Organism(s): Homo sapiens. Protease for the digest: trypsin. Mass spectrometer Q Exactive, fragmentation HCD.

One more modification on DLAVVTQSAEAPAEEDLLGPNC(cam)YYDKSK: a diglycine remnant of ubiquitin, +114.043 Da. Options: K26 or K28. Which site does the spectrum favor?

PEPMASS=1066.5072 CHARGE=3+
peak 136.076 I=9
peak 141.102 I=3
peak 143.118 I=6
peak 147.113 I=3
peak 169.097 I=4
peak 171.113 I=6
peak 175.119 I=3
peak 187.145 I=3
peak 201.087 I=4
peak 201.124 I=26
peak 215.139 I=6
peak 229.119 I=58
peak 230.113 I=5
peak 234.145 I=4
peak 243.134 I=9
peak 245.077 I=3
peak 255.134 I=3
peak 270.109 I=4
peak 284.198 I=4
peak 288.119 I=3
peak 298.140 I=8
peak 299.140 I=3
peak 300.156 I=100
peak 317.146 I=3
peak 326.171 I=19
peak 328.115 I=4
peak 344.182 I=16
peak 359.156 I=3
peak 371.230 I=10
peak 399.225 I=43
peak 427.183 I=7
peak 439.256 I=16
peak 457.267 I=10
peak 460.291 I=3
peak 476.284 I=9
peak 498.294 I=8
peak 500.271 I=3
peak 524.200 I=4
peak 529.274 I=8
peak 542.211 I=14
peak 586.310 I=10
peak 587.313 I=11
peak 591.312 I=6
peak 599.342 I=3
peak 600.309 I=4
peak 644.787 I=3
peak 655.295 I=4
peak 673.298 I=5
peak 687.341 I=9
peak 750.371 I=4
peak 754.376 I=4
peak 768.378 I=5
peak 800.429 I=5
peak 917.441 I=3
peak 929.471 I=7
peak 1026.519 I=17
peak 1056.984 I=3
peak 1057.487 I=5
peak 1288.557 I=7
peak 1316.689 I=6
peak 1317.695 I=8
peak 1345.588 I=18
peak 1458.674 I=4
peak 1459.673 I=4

With the modification on K26 there is a fit to y1 at 147.113 and y2 at 234.145; with it on K28 there is not. site: K26 | peptide: DLAVVTQSAEAPAEEDLLGPNC(cam)YYDK(gg)SK.

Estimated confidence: 0.90
Close rivals: DLAVVTQSAEAPAEEDLLGPNC(cam)YYDKSK(gg) - 0.10
Ion assignments for the leading candidate: 136.076 Imm-Y | 141.102 AP-CO internal | 143.118 AV-CO internal | 147.113 y1 | 169.097 AP internal | 171.113 AV internal | 201.087 AE internal | 201.124 a2 | 229.119 b2 | 230.113 TQ internal | 234.145 y2 | 245.077 ED internal | 270.109 SAE-H2O internal | 284.198 LAV internal | 288.119 SAE internal | 298.140 EAP internal | 300.156 b3 | 317.146 TQS internal | 359.156 SAEA internal | 371.230 a4 | 399.225 b4 | 427.183 PAEE internal | 476.284 y3 | 498.294 b5 | 542.211 PAEED internal | 591.312 y4 | 599.342 b6 | 644.787 y9²⁺ | 655.295 PAEEDL internal | 673.298 y10²⁺ | 754.376 y5 | 917.441 y6 | 1056.984 y17²⁺ | 1057.487 y17²⁺ 13C | 1288.557 y9 | 1345.588 y10 | 1458.674 y11 | 1459.673 y11 13C